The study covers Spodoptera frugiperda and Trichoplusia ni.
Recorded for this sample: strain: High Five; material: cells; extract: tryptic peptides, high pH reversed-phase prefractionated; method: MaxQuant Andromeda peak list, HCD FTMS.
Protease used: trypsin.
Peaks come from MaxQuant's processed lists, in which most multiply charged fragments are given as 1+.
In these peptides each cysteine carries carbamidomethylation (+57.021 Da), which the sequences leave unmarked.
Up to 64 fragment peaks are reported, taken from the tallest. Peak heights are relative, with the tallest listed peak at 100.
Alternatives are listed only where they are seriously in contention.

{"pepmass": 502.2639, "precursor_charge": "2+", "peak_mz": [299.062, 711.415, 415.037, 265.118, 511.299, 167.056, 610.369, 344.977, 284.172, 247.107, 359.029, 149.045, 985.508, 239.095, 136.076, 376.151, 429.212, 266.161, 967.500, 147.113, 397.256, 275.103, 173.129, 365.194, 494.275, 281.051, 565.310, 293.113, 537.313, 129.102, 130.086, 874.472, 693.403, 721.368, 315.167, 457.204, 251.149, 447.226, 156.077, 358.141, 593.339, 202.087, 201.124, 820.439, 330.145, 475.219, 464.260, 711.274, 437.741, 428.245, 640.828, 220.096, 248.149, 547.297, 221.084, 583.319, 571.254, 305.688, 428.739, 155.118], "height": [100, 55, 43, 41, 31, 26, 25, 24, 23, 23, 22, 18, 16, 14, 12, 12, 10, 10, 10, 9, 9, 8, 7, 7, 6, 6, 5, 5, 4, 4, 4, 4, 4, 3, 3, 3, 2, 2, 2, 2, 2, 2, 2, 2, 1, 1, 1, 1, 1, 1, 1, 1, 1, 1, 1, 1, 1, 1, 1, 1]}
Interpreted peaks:
| m/z | ion |
|---|---|
| 147.113 | y1 +K |
| 284.172 | y2 +H |
| 397.256 | y3 +L |
| 511.299 | y4 +N |
| 610.369 | y5 +V |
| 305.688 | y5 2+ |
| 711.415 | y6 +T |
| 874.472 | y7 +Y |
| 437.741 | y7 2+ |
| 293.113 | b2 +EY |
| 429.212 | b7 2+ |
| 129.102 | y1-H2O |
| 130.086 | y1-NH3 |
| 266.161 | y2-H2O |
| 494.275 | y4-NH3 |
| 593.339 | y5-NH3 |
| 693.403 | y6-H2O |
| 428.739 | y7-H2O 2+ |
| 275.103 | b2-H2O |
| 376.151 | b3-H2O |
| 475.219 | b4-H2O |
| 265.118 | a2 |
| 173.129 | TV-CO internal |
| 201.124 | TV internal |
| 251.149 | LH internal |
| 315.167 | TVN internal |
| 365.194 | NLH internal |
| 464.260 | VNLH internal |
| 136.076 | Y immonium |
Sequences that fit:
1. EYTVNLHK | 0.99
Elemental formula: C45H70N12O14; Theoretical neutral mass: 1002.5134 Da; Precursor mass error: -0.2 ppm; Share of listed intensity explained: 47%; Backbone bonds with an ion: 7 of 7; Measured neutral mass: 1002.513 Da